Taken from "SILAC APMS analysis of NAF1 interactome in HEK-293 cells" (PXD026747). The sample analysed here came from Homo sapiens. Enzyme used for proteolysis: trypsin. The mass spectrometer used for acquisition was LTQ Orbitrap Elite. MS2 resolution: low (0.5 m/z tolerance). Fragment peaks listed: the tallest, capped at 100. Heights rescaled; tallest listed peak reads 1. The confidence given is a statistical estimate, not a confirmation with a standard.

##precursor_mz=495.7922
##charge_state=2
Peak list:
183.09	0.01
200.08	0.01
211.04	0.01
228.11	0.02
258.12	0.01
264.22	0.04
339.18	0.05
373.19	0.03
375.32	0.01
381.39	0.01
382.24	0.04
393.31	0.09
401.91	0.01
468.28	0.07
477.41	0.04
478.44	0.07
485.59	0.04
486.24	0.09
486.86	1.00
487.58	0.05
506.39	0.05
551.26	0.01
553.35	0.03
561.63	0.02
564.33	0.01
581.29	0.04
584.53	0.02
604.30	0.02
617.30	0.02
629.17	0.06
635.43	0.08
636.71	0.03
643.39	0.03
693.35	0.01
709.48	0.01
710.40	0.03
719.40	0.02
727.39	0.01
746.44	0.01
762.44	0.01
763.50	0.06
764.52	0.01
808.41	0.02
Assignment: QVQELELK(+4) (very strong, 99%)
Formula: C43H71[2H]4N11O15
Theoretical neutral mass: 989.5695 Da
Mass error: +0.3 ppm
Share of listed intensity explained: 68%
Cleavages seen: 5 of 7
From protein: Carboxyl-terminal PDZ ligand of neuronal nitric oxide synthase protein (NOS1AP, O75052)
Species: Homo sapiens
Measured neutral mass: 989.570 Da
Order taken from the database: Q1-V2, L7-K8
Fragment matches:
264.22 → y2
393.31 → y3
506.39 → y4
635.43 → y5
763.50 → y6
382.24 → y6++
228.11 → b2
339.18 → b3-NH3
468.28 → b4-NH3
581.29 → b5-NH3
710.40 → b6-NH3
486.86 → precursor-H2O++
764.52 → y6 M+1